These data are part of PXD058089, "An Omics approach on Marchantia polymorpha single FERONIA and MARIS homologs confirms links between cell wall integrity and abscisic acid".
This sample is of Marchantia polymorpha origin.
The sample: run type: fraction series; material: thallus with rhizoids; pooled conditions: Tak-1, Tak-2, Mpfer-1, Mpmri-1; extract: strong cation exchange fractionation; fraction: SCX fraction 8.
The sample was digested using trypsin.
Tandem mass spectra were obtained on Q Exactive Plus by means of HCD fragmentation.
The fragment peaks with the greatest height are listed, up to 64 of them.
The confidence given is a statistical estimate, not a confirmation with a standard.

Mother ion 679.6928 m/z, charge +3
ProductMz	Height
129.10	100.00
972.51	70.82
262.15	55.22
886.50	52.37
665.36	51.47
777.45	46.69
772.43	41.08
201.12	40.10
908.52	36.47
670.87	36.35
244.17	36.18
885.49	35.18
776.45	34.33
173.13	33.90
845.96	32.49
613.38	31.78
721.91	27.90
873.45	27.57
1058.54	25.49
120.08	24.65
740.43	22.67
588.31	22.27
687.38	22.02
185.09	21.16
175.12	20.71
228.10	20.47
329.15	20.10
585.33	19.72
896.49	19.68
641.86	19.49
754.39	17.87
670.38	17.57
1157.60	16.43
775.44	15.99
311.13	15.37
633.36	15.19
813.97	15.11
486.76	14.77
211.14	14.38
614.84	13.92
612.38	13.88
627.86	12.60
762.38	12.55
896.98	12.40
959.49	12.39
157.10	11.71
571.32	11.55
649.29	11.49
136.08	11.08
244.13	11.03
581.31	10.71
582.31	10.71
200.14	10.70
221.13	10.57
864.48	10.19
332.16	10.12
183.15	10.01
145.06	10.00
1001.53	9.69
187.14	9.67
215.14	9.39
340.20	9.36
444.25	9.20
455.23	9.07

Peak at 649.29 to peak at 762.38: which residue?
Peak-to-peak difference 113.09; matches leucine or isoleucine (L/I), residue mass 113.08.

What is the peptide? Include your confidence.
GSTTFTLTGAKPIINSGM(+15.99)PK - almost certain

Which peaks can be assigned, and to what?
m/z 120.08: Imm-F
m/z 129.10: y1-H2O
m/z 145.06: b2
m/z 228.10: b3-H2O
m/z 244.17: y2
m/z 329.15: b4-H2O
m/z 486.76: y9^2
m/z 614.84: y12^2
m/z 633.36: y13-CH4SO^2
m/z 649.29: y6
m/z 665.36: y13^2
m/z 721.91: y14^2
m/z 740.43: y15-CH4SO^2
m/z 762.38: y7
m/z 772.43: y15^2
m/z 845.96: y16^2
m/z 896.49: y17^2
m/z 908.52: y9-CH4SO
m/z 972.51: y9

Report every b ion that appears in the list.
b2.

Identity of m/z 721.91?
You are looking at y14^2 at m/z 721.91, which corresponds to the last 14 residues (LTGAKPIINSGMPK), charge 2+.

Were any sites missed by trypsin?
It has none.